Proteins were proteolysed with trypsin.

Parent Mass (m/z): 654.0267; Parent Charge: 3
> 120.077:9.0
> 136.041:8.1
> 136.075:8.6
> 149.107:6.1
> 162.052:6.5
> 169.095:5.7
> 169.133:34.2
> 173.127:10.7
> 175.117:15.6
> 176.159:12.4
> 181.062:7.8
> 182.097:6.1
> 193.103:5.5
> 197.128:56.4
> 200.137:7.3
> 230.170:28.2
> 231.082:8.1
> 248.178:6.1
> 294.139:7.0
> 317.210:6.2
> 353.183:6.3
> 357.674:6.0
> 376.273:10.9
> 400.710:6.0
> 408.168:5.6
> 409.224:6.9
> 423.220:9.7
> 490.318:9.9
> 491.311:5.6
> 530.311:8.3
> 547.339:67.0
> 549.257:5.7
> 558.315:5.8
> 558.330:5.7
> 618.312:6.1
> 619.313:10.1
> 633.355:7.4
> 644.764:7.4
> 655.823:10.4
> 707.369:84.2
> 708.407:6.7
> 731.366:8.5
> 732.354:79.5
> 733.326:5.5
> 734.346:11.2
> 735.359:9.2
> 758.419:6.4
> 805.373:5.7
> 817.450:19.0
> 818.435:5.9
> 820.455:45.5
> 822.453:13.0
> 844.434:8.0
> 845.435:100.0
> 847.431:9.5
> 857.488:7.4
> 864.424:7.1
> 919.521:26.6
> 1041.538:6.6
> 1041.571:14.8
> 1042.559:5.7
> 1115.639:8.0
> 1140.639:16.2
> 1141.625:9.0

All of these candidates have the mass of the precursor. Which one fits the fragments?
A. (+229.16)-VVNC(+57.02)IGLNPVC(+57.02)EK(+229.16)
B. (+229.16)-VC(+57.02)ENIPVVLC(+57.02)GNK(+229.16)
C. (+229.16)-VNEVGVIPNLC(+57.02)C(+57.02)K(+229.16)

Answer B: (+229.16)-VC(+57.02)ENIPVVLC(+57.02)GNK(+229.16).

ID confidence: 99%
Peak labels:
169.13  int(PV-28)
197.13  int(PV)
230.17  intact tag
376.27  y(1)
490.32  y(2)
530.31  y(3)-17
547.34  y(3)
558.33  y(8)^2
618.31  b(3)
707.37  y(4)
732.35  b(4)
820.46  y(5)
845.44  b(5)
919.52  y(6)
1041.57  b(7)
1115.64  y(8)
1140.64  b(8)